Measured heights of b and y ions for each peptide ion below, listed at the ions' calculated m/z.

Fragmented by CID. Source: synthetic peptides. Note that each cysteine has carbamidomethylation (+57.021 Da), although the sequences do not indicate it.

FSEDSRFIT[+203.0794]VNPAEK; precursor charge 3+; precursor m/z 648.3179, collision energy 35
235.108 = 7 (b2+)
329.182 = 2 (y6++)
361.659 = 2 (b6++)
364.150 = 2 (b3+)
435.193 = 6 (b7++)
444.245 = 8 (y4+)
479.177 = 9 (b4+)
491.735 = 49 (b8++)
558.288 = 22 (y5+)
611.322 = 19 (y9++)
657.357 = 19 (y6+)
689.372 = 5 (y10++)
693.333 = 5 (b10++)
722.310 = 12 (b6+)
732.888 = 17 (y11++)
750.354 = 3 (b11++)
790.402 = 39 (y12++)
834.399 = 4 (b13++)
854.923 = 100 (y13++)
869.379 = 9 (b7+)
898.439 = 21 (y14++)
961.484 = 14 (y7+)
982.463 = 5 (b8+)
1074.568 = 2 (y8+)
1221.636 = 1 (y9+)

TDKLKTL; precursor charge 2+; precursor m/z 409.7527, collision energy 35
132.102 = 11 (y1+)
217.082 = 33 (b2+)
233.150 = 61 (y2+)
293.682 = 33 (b5++)
301.715 = 94 (y5++)
344.205 = 83 (b6++)
345.177 = 33 (b3+)
359.229 = 39 (y6++)
361.245 = 39 (y3+)
458.261 = 44 (b4+)
474.329 = 44 (y4+)
586.356 = 100 (b5+)
602.424 = 94 (y5+)
687.404 = 28 (b6+)
717.451 = 11 (y6+)

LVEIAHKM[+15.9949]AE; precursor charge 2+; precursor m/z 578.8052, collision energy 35
213.160 = 30 (b2+)
219.098 = 6 (y2+)
342.202 = 42 (b3+)
366.133 = 9 (y3+)
408.208 = 9 (y7++)
455.286 = 18 (b4+)
469.760 = 21 (b8++)
472.729 = 82 (y8++)
494.228 = 33 (y4+)
505.279 = 100 (b9++)
522.263 = 30 (y9++)
526.324 = 12 (b5+)
631.287 = 61 (y5+)
663.382 = 21 (b6+)
702.324 = 61 (y6+)
791.477 = 30 (b7+)
815.408 = 39 (y7+)
938.513 = 9 (b8+)
944.451 = 48 (y8+)
1009.550 = 48 (b9+)

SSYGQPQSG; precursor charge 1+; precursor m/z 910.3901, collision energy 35
388.183 = 100 (y4+)
395.156 = 2 (b4+)
516.241 = 3 (y5+)
523.215 = 10 (b5+)
573.263 = 4 (y6+)
620.267 = 2 (b6+)
736.326 = 15 (y7+)
748.326 = 16 (b7+)
835.358 = 22 (b8+)

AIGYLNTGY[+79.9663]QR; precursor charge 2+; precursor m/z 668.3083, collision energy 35
242.150 = 6 (b3+)
303.178 = 10 (y2+)
405.213 = 36 (b4+)
409.663 = 1 (y6++)
466.205 = 6 (y7++)
518.297 = 25 (b5+)
546.207 = 14 (y3+)
547.737 = 15 (y8++)
576.248 = 63 (y9++)
603.229 = 52 (y4+)
632.340 = 17 (b6+)
704.276 = 44 (y5+)
733.388 = 9 (b7+)
790.409 = 2 (b8+)
818.319 = 100 (y6+)
931.403 = 68 (y7+)
1033.439 = 5 (b9+)
1094.467 = 6 (y8+)
1151.488 = 29 (y9+)
1161.498 = 3 (b10+)

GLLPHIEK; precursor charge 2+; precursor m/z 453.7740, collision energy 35
171.113 = 10 (b2+)
263.653 = 3 (y4++)
276.155 = 1 (y2+)
284.197 = 16 (b3+)
312.179 = 3 (y5++)
368.721 = 32 (y6++)
389.239 = 2 (y3+)
518.309 = 1 (b5+)
526.298 = 2 (y4+)
623.351 = 100 (y5+)
631.393 = 3 (b6+)
736.435 = 15 (y6+)
760.435 = 5 (b7+)

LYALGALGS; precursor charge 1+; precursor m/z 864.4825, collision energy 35
347.193 = 2 (y4+)
348.192 = 2 (b3+)
404.214 = 2 (y5+)
461.276 = 3 (b4+)
517.298 = 10 (y6+)
518.297 = 4 (b5+)
588.335 = 11 (y7+)
589.334 = 43 (b6+)
702.419 = 100 (b7+)
751.398 = 8 (y8+)
759.440 = 43 (b8+)

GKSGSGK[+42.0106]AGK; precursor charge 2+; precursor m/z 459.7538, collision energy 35
147.113 = 3 (y1+)
186.124 = 43 (b2+)
204.134 = 7 (y2+)
209.108 = 5 (b5++)
251.653 = 3 (y5++)
273.156 = 7 (b3+)
275.171 = 6 (y3+)
322.672 = 1 (b7++)
330.177 = 17 (b4+)
358.190 = 4 (b8++)
386.701 = 4 (b9++)
431.243 = 25 (y9++)
445.277 = 11 (y4+)
502.298 = 13 (y5+)
589.330 = 18 (y6+)
644.336 = 4 (b7+)
646.352 = 43 (y7+)
715.373 = 18 (b8+)
733.384 = 100 (y8+)
772.395 = 4 (b9+)

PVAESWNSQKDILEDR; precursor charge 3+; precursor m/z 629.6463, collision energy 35
197.128 = 2 (b2+)
268.166 = 2 (b3+)
290.146 = 1 (y2+)
397.208 = 1 (b4+)
419.188 = 1 (y3+)
444.743 = 1 (y7++)
484.240 = 1 (b5+)
532.273 = 4 (y4+)
552.288 = 1 (y9++)
609.310 = 4 (y10++)
621.791 = 1 (b11++)
645.357 = 3 (y5+)
670.320 = 1 (b6+)
678.333 = 2 (b12++)
702.349 = 4 (y11++)
734.875 = 1 (b13++)
745.865 = 14 (y12++)
760.384 = 5 (y6+)
799.396 = 2 (b14++)
810.387 = 12 (y13++)
845.905 = 100 (y14++)
856.910 = 2 (b15++)
888.479 = 2 (y7+)
895.439 = 14 (y15++)
1016.537 = 2 (y8+)